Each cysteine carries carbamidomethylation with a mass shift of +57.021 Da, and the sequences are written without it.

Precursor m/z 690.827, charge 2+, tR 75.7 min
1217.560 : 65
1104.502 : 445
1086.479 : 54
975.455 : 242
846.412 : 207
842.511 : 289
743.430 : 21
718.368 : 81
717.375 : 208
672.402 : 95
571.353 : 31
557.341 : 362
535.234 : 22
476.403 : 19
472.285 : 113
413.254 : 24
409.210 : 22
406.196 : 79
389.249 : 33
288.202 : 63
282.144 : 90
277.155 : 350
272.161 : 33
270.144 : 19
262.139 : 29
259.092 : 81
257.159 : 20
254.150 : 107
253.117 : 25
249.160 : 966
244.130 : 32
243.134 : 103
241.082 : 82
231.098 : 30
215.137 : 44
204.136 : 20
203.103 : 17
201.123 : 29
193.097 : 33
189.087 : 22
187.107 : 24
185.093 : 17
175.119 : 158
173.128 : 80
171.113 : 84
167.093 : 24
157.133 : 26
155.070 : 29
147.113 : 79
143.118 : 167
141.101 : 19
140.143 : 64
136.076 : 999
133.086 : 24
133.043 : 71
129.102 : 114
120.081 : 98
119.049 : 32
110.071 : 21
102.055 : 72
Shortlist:
* YLEEECPATLR (99%)
Share of listed intensity explained: 69%; Cleavages seen: 8 of 10; Source protein: Zinc-alpha-2-glycoprotein (AZGP1, P25311); Residues: 181-191; Species: Homo sapiens; Neutral mass: 1379.639 Da; Cleavage: one end was not made by the enzyme; Order not shown by the fragments: Y1-L2, P7-A8
Labelled peaks: imm. E 102.055; imm. C(cam) 133.043; imm. Y 136.076; y1 175.119; internal TL 215.137; internal EE-CO 231.098; internal EE-H2O 241.082; internal LE 243.134; a2 249.160; internal EE 259.092; internal PAT 270.144; b2 277.155; y2 288.202; y3 389.249; b3 406.196; b4 535.234; y5 557.341; y6 717.375; y7 846.412; y8 975.455; y9-H2O 1086.479; y9 1104.502

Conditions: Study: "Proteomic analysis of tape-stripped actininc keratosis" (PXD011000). Sampled organism(s): Homo sapiens. Sample details: material: skin stratum corneum (tape strip); clinical group: actinic keratosis lesion. Proteolytic enzyme: trypsin. Fragment spectra were generated by HCD and measured on Q Exactive.